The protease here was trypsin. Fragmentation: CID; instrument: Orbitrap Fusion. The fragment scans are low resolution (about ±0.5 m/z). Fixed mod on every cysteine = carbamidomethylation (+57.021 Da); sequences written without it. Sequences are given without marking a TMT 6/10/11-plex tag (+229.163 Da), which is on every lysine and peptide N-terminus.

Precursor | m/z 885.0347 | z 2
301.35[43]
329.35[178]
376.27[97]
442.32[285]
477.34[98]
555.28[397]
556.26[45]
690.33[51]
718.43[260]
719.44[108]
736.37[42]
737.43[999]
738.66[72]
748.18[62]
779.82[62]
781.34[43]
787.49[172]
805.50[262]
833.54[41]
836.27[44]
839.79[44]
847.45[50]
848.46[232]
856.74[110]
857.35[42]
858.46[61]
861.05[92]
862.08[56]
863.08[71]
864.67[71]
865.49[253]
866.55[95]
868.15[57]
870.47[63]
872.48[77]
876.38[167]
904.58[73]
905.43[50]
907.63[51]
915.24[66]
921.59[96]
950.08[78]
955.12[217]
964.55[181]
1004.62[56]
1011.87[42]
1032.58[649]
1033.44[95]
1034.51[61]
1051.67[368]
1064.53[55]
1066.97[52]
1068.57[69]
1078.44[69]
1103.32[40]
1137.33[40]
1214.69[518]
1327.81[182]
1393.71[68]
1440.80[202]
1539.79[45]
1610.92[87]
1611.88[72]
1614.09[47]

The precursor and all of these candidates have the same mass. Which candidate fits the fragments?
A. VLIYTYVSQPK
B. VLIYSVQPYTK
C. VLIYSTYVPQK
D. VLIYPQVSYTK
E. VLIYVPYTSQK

Select B (VLIYSVQPYTK).

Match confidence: very strong, 99%
Identified fragments: y4 = 737.43 | b7 = 1032.58 | y8 = 1214.69 | b3 = 555.28 | y7 = 1051.67 | b2 = 442.32 | b5 = 805.50 | b4 = 718.43 | y5 = 865.49 | y5-NH3 = 848.46 | y10 = 1440.80 | y9 = 1327.81 | y6 = 964.55 | b1 = 329.35 | b5-H2O = 787.49 | y2 = 477.34 | y1 = 376.27 | y5 13C = 866.55 | b7 13C = 1033.44 | b6 = 904.58 | b10 = 1393.71 | a7 = 1004.62 | b6 13C = 905.43 | y5-H2O = 847.45 | b3 13C = 556.26 | a1 = 301.35